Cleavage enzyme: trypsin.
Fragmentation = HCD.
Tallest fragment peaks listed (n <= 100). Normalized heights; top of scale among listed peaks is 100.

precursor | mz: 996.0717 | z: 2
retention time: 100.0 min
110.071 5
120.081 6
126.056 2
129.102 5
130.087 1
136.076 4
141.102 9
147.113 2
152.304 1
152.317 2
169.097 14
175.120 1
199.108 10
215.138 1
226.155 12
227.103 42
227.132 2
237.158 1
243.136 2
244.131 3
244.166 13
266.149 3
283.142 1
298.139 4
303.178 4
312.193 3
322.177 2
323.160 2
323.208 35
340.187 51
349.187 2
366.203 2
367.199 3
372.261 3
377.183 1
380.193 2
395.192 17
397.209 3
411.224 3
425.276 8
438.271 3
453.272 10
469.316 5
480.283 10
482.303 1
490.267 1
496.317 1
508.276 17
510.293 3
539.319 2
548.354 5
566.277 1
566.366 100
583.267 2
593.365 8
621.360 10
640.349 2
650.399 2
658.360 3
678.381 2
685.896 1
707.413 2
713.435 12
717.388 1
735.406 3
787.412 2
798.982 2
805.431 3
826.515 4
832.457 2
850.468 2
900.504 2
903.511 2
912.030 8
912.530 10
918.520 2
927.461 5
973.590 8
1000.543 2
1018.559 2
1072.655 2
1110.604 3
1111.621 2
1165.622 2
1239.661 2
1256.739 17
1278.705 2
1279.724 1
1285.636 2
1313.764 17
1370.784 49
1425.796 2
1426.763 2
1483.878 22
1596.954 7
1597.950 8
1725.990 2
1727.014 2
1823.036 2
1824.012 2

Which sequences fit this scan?
PAPELLGGPSVFLFPPKPK [near certain]

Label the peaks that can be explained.
- imm F, 120.08
- y1-H2O, 129.10
- y1-NH3, 130.09
- a2, 141.10
- y1, 147.11
- b2, 169.10
- PE-CO internal, 199.11
- EL-CO internal, 215.14
- y2-H2O, 226.16
- PE internal, 227.10
- EL internal, 243.14
- y2, 244.17
- b3, 266.15
- APE internal, 298.14
- PEL-H2O internal, 322.18
- PPK internal, 323.21
- PEL internal, 340.19
- a4, 367.20
- y3, 372.26
- b4-H2O, 377.18
- b4, 395.19
- APEL internal, 411.22
- PELL internal, 453.27
- y4, 469.32
- a5, 480.28
- b5-H2O, 490.27
- b5, 508.28
- PELLG internal, 510.29
- y5, 566.37
- a6, 593.37
- b6, 621.36
- b7, 678.38
- y13++, 685.90
- a8, 707.41
- y6, 713.44
- b8-H2O, 717.39
- b8, 735.41
- y15++, 798.98
- y7, 826.52
- b9, 832.46
- y17-NH3++, 903.51
- y17++, 912.03
- y17++ isotope, 912.53
- y8, 973.59
- b11-H2O, 1000.54
- b11, 1018.56
- y9, 1072.66
- b12, 1165.62
- y11, 1256.74
- b13, 1278.71
- y12, 1313.76
- y13, 1370.78
- b14, 1425.80
- y14, 1483.88
- y15, 1596.95
- y15 isotope, 1597.95
- y16, 1725.99
- y17, 1823.04